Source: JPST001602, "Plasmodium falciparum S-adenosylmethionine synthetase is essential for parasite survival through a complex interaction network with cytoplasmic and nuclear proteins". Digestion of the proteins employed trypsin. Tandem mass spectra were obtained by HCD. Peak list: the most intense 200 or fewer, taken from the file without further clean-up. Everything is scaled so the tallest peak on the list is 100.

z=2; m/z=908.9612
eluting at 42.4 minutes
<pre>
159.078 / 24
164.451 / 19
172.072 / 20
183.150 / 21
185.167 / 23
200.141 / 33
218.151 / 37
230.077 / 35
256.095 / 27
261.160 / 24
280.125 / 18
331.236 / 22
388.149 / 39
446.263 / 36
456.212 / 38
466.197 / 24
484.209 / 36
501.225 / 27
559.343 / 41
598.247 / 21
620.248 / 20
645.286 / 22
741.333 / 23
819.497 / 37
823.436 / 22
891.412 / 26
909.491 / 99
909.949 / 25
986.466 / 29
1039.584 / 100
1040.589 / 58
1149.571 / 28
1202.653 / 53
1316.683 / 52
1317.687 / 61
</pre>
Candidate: GTDNINYGYFLLDIAK
Assignment confidence: 99%
Cleavages seen: 10 of 15 | Order not shown by the fragments: G1-T2, D3-N4, G8-Y9, F10-L11, A15-K16
Identified fragments:
y9: 1039.584
y11 isotope: 1317.687
y9 isotope: 1040.589
y10: 1202.653
y11: 1316.683
y5: 559.343
b4: 388.149
y7: 819.497
y2: 218.151
y4: 446.263
b5-NH3: 484.209
internal-DN: 230.077
y2-H2O: 200.141
b3-H2O: 256.095
b5: 501.225
internal-FL: 261.160
b2: 159.078
y3: 331.236
b6-NH3: 598.247